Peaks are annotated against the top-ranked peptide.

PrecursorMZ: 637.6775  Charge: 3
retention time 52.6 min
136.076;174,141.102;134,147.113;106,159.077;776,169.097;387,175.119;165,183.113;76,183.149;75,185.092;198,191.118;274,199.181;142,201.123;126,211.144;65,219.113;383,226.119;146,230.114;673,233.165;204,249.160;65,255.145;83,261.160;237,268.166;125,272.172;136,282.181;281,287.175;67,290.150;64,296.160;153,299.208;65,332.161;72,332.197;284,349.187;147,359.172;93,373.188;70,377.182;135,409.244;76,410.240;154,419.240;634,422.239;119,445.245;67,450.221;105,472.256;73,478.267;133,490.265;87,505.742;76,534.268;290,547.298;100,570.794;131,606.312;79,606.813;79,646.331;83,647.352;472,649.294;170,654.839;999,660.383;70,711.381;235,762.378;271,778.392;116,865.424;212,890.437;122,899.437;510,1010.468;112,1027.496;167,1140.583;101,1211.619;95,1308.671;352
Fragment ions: y1 +R at 175.119; y2 +P at 272.172; y3 +F at 419.240; y4 +D at 534.268; y5 +D at 649.294; y6 +L at 762.378; y7 +H at 899.437; y7++ at 450.221; y8 +Q at 1027.496; y9 +L at 1140.583; y9++ at 570.794; y10 +A at 1211.619; y10++ at 606.312; y11 +P at 1308.671; y11++ at 654.839; y12++ +L at 711.381; b2 +SA at 159.077; b3 +A at 230.114; b4 +F at 377.182; b5 +L at 490.265; y2-NH3 at 255.145; y8-NH3 at 1010.468; y8-NH3++ at 505.742; y11-NH3++ at 646.331; b4-H2O at 359.172; b5-H2O at 472.256; a4 at 349.187; internal-PA-CO at 141.102; internal-PA at 169.097; internal-LP-CO at 183.149; internal-AF-CO at 191.118; internal-LP at 211.144; internal-AF at 219.113; internal-FL-CO at 233.165; internal-FL at 261.160; internal-LPA at 282.181; internal-AAF at 290.150; internal-AFL at 332.197; internal-PALQ at 410.240; internal-PALQH at 547.298; internal-PALQHL at 660.383; y10++ iso1 at 606.813
Candidate: SAAFLLPALQHLDDFPR (near certain, 99%)
Modifications: none
Explained intensity: 77%
Cleavages seen: 15 of 16
Neutral mass: 1910.011 Da
Order not fixed by the main ion series: S1-A2

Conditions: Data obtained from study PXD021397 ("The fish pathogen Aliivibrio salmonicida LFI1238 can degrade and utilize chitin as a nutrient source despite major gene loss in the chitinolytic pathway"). The specimen is from Aliivibrio salmonicida LFI1238. Sample conditions: strain: LFI1238; medium: minimal medium with 1% beta-chitin as sole carbon source; time: mid-exponential phase. Protease used: trypsin. MS instrument: Q Exactive | fragmentation: HCD.